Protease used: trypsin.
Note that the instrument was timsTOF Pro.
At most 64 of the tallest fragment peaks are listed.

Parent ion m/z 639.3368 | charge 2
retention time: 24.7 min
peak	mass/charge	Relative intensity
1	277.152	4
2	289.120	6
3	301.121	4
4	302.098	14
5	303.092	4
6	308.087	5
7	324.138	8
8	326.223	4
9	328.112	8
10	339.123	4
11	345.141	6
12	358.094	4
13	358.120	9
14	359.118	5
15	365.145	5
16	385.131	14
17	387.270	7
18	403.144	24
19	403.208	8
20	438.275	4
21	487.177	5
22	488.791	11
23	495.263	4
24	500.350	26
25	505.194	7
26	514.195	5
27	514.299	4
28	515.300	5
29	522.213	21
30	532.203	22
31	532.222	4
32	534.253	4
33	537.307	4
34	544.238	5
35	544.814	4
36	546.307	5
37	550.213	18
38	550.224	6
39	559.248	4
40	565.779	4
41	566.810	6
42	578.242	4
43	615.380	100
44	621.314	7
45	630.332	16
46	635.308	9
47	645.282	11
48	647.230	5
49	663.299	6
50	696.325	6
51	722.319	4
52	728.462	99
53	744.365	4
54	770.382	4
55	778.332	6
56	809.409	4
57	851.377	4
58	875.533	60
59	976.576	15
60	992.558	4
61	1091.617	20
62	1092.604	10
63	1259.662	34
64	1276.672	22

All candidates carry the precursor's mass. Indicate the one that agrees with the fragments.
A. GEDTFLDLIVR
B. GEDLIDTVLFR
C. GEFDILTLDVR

It is A, GEDTFLDLIVR. Match counts for b and y ions: 15 for A, 5 for B and 2 for C.

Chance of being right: 0.99
Assignments: b3 = 302.10; b4-H2O = 385.13; y3 = 387.27; b4 = 403.14; y7^2 = 438.28; y8^2 = 488.79; y4 = 500.35; b5-H2O = 532.20; y9-H2O^2 = 537.31; y9^2 = 546.31; b5 = 550.21; y5 = 615.38; precursor-H2O^2 = 630.33; b6-H2O = 645.28; b6 = 663.30; y6 = 728.46; b7 = 778.33; y7 = 875.53; y8 = 976.58; y9 = 1091.62